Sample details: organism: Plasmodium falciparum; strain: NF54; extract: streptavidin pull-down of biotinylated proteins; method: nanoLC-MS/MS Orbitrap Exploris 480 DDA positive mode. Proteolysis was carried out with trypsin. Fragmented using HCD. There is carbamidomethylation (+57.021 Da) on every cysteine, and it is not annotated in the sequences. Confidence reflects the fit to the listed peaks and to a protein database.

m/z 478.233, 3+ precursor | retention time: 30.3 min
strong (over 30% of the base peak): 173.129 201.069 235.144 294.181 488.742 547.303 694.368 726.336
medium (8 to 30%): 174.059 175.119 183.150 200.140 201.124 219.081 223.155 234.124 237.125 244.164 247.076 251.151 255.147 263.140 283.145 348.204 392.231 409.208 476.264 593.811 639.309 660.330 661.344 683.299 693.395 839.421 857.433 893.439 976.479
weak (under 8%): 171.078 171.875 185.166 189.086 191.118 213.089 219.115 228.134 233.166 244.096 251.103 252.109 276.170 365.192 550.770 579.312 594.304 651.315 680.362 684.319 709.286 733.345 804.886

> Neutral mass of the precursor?
1431.677 Da, i.e. (m/z − 1.00728) × 3.

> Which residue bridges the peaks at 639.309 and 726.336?
The interval measures 87.027 and matches serine (S), residue mass 87.032.

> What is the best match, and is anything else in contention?
MDPLHLSTEDFK (0.99)

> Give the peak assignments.
m/z 294.181: y2
m/z 409.208: y3
m/z 639.309: y5
m/z 726.336: y6
m/z 839.421: y7
m/z 976.479: y8
m/z 488.742: y8^2
m/z 593.811: y10^2
m/z 651.315: y11^2
m/z 247.076: b2
m/z 276.170: y2-H2O
m/z 219.081: a2
m/z 348.204: internal PLH

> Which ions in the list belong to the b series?
b2.

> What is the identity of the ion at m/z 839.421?
m/z 839.421: y7, the last 7 residues (LSTEDFK), charge 1+.